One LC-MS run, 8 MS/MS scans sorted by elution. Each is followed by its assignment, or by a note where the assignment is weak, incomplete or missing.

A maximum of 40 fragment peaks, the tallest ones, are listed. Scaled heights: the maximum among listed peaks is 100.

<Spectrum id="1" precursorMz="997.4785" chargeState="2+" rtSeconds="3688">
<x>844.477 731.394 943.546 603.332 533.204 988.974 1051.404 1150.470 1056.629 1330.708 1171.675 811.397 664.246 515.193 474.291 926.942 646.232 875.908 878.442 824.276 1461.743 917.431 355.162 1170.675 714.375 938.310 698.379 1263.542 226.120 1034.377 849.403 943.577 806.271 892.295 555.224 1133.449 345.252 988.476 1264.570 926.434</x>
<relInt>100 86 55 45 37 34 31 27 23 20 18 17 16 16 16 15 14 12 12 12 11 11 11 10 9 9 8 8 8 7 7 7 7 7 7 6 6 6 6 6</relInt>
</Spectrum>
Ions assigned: -
Suggested sequence: no confident match

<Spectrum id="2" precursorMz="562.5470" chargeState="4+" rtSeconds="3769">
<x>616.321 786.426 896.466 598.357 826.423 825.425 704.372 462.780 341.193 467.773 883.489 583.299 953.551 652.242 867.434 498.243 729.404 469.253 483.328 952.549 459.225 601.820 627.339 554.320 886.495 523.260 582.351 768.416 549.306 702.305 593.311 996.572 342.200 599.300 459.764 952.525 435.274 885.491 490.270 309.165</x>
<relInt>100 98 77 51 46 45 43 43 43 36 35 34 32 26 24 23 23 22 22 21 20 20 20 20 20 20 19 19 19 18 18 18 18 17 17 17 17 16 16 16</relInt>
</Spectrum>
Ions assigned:
y3: 341.193
internal-IDL: 342.200
b10-H2O²⁺: 467.773
y4: 469.253
b5: 483.328
y9²⁺: 523.260
b11-H2O²⁺: 549.306
b12-NH3²⁺: 593.311
b6: 598.357
y5-NH3: 599.300
b12²⁺: 601.820
y5: 616.321
y6: 729.404
y7: 786.426
y8: 885.491
b10: 952.549
Suggested sequence: KAIGIDLGT(-h2o)TYSC(cam)VGIFQHGK
Probability correct: 30%
Lower-ranked matches: KAIGIDLGTT(-h2o)YSC(cam)VGIFQHGK, 30%; KAIGIDLGTTYS(-h2o)C(cam)VGIFQHGK, 25%; something unlisted, 15%
Too few site-determining ions to place the modification firmly.

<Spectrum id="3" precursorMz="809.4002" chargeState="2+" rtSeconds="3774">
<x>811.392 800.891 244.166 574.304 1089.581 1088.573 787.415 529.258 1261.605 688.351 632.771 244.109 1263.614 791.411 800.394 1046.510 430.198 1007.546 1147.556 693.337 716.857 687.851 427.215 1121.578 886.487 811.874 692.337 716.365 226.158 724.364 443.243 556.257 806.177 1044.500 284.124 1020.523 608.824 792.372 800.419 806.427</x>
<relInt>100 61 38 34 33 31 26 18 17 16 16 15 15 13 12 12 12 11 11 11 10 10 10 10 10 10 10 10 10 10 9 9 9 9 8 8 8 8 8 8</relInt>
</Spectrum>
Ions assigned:
y2-H2O: 226.158
b2: 244.109
y2: 244.166
y5: 574.304
y13²⁺: 687.851
y13²⁺ 13C: 688.351
y14²⁺: 716.365
y7: 787.415
parent-H2O²⁺: 800.394
parent-NH3²⁺: 800.891
y8: 886.487
b10: 1044.500
y9: 1046.510
y10: 1147.556
y12: 1261.605
Suggested sequence: WGLGGTC(cam)VNVGC(pam)VPK
Probability correct: 70%
Lower-ranked matches: something unlisted, 30%

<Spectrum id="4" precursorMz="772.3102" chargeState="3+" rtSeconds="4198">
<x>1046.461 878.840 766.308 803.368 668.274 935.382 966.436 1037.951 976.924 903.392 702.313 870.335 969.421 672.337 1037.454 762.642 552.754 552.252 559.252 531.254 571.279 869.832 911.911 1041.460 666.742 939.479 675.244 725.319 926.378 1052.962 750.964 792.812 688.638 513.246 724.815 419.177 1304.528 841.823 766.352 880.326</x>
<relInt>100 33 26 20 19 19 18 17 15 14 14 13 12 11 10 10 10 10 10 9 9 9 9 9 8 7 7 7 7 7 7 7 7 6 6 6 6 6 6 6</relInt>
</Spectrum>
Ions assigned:
a5: 531.254
b5: 559.252
b12-NH3²⁺: 666.742
y6: 672.337
b12²⁺: 675.244
parent-H2O³⁺: 766.308
y13²⁺: 792.812
y7: 803.368
y14-NH3²⁺: 841.823
y15-H2O²⁺: 869.832
y15-NH3²⁺: 870.335
y15²⁺: 878.840
y16-H2O²⁺: 926.378
y16²⁺: 935.382
y8: 966.436
Suggested sequence: GSDWLGDQDAIH(ox)YMAEEAPR with a calcium ion in place of two protons (+37.947 Da); the site is not settled
Probability correct: 40%
Lower-ranked matches: something unlisted, 60%

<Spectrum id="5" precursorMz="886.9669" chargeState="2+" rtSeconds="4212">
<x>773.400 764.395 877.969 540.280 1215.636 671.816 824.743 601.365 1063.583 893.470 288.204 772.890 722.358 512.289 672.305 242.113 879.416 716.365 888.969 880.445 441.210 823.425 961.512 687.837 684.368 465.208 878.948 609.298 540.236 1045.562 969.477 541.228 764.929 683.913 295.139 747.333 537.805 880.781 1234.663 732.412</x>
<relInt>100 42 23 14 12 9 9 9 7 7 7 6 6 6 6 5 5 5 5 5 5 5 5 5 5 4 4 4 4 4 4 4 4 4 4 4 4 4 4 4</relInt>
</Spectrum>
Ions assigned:
internal-PSG: 242.113
y2: 288.204
b7: 540.280
y5: 601.365
b8-H2O: 609.298
y14-NH3²⁺: 716.365
y15-H2O²⁺: 764.395
y15²⁺: 773.400
parent-H2O²⁺: 877.969
b11: 880.445
y7: 893.470
y9-H2O: 1045.562
y9: 1063.583
y11-H2O: 1215.636
Suggested sequence: AGVPSGAST(-h2o)GIYEALELR
Probability correct: 20%
Lower-ranked matches: AGVPSGAS(-h2o)TGIYEALELR, 15%; something unlisted, 65%
Too few site-determining ions to place the modification firmly.

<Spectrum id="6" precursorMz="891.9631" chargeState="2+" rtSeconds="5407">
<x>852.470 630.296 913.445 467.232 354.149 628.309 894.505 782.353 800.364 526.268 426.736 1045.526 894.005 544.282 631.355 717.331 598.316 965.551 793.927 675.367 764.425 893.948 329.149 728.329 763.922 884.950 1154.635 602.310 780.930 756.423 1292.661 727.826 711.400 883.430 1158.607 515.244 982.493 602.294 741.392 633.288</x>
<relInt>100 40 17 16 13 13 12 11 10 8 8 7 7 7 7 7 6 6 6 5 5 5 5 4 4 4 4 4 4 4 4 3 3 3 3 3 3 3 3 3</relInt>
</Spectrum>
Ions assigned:
b3: 354.149
y7²⁺: 426.736
b4: 467.232
b5: 630.296
internal-PLYSTL: 675.367
b6: 717.331
y13²⁺: 763.922
y13²⁺ 13C: 764.425
b7-H2O: 800.364
y7: 852.470
b8-H2O: 913.445
y8: 965.551
Suggested sequence: C(pyrocam)IPLYSTLPPNLQQR
Probability correct: 75%
Lower-ranked matches: something unlisted, 25%

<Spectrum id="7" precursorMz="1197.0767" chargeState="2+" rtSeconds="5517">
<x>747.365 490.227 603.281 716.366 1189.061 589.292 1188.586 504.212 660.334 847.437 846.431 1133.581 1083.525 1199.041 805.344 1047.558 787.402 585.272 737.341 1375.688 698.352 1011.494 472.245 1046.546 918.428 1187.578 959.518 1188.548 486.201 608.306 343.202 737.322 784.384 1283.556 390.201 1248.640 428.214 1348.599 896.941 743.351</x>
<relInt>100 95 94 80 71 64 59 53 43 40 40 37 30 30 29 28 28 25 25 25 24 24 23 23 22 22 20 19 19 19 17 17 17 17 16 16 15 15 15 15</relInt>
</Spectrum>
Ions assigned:
b5-H2O: 486.201
y4: 490.227
b5: 504.212
b6-H2O: 585.272
y5: 589.292
b6: 603.281
y6: 660.334
b7-H2O: 698.352
b7: 716.366
y7: 747.365
b8: 787.402
y8: 846.431
y8 13C: 847.437
y9: 959.518
y10: 1046.546
y10 13C: 1047.558
y11: 1133.581
parent-NH3²⁺: 1188.548
Suggested sequence: TAAEMVLAD(-h2o)DNFSSIVSAVEEGR
Probability correct: 45%
Lower-ranked matches: TAAEMVLADD(-h2o)NFSSIVSAVEEGR, 45%; something unlisted, 10%
Too few site-determining ions to place the modification firmly.

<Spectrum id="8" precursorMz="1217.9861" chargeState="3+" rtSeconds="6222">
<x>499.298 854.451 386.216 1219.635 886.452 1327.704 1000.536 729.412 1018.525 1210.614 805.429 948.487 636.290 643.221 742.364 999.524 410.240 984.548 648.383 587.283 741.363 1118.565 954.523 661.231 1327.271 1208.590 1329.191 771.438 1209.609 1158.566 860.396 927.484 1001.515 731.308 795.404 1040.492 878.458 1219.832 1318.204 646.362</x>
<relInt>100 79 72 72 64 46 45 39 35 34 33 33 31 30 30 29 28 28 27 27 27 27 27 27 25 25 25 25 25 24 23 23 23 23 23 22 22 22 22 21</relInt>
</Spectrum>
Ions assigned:
y3: 386.216
y4: 499.298
y6: 729.412
b8: 771.438
b9: 886.452
b10: 999.524
y9: 1018.525
y24-H2O²⁺: 1318.204
y12-H2O: 1327.704
Suggested sequence: LTDAGTLVDIPGLNDLMLVQINDIVASMMVLPNR
Probability correct: 55%
Lower-ranked matches: something unlisted, 45%

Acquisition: The sample analysed here came from Adineta vaga. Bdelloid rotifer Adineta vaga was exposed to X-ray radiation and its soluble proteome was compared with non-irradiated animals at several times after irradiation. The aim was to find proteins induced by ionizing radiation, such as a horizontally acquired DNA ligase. Sample details: material: whole animal soluble protein extract. Digestion was done with trypsin. Which instrument? timsTOF Pro.